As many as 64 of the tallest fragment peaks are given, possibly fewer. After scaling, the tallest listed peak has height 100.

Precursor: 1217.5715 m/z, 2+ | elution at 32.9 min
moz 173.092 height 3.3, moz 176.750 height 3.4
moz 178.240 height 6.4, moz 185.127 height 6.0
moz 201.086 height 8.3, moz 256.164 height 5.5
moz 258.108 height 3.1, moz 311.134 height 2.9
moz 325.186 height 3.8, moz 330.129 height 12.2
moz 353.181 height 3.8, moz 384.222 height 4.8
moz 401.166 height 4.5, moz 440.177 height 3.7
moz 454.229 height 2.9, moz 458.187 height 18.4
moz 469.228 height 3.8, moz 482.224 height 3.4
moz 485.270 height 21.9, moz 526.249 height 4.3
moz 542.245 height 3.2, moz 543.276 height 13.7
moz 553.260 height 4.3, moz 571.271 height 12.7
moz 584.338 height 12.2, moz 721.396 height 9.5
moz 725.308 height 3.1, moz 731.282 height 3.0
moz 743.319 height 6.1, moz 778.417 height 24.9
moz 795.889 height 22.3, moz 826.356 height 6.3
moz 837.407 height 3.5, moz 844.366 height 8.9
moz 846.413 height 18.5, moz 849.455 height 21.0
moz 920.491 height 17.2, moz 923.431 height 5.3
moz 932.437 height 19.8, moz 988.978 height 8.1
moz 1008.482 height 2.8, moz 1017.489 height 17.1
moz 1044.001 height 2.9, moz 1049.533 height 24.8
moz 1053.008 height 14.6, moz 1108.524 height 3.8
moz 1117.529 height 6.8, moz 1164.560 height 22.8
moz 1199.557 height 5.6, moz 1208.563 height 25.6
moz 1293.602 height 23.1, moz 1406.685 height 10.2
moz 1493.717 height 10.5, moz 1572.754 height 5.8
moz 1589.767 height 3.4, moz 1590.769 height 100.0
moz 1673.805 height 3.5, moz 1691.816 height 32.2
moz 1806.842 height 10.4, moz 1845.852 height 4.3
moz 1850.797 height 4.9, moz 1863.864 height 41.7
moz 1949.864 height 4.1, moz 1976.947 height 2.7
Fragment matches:
185.127,y(1) +R[Label:13C(6)15N(4)]
256.164,y(2) +A
384.222,y(3) +Q
485.270,y(4) +T
584.338,y(5) +V
721.396,y(6) +H
778.417,y(7) +G
849.455,y(8) +A
920.491,y(9) +A
1049.533,y(10) +E
1164.560,y(11) +D
1293.602,y(12) +E
1406.685,y(13) +L
1493.717,y(14) +S
1590.769,y(15) +P
795.889,y(15)++
1691.816,y(16) +T
846.413,y(16)++
1806.842,y(17) +D
1863.864,y(18) +G
932.437,y(18)++
1976.947,y(19) +I
988.978,y(19)++
1017.489,y(20)++ +G
1053.008,y(21)++ +A
1117.529,y(22)++ +E
201.086,b(2) +AE
330.129,b(3) +E
401.166,b(4) +A
458.187,b(5) +G
571.271,b(6) +I
743.319,b(8) +GD
844.366,b(9) +T
1850.797,b(19)
1949.864,b(20) +V
1572.754,y(15)-H2O
1673.805,y(16)-H2O
837.407,y(16)-H2O++
1845.852,y(18)-H2O
923.431,y(18)-H2O++
1008.482,y(20)-H2O++
1044.001,y(21)-H2O++
1108.524,y(22)-H2O++
440.177,b(5)-H2O
553.260,b(6)-H2O
725.308,b(8)-H2O
826.356,b(9)-H2O
173.092,a(2)
543.276,a(6)
1208.563,precursor-H2O++
258.108,int(EAG)
542.245,int(PSLED)
Top hit: AEEAGIGDTPSLEDEAAGHVTQAR[Label:13C(6)15N(4)]
Confidence: 99%
Modifications: a heavy SILAC label on R24 | Formula: C93[13C]6H158N26[15N]4O41 | Calculated mass: 2433.1283 Da | Precursor error: +0.0 ppm

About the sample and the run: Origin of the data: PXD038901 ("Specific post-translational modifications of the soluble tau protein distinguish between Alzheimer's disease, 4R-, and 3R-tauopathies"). Derived from Homo sapiens. The sample: material: post mortem brain cortex. Enzyme: trypsin. The measurements used Orbitrap Fusion Lumos as the mass spectrometer and HCD for fragmentation.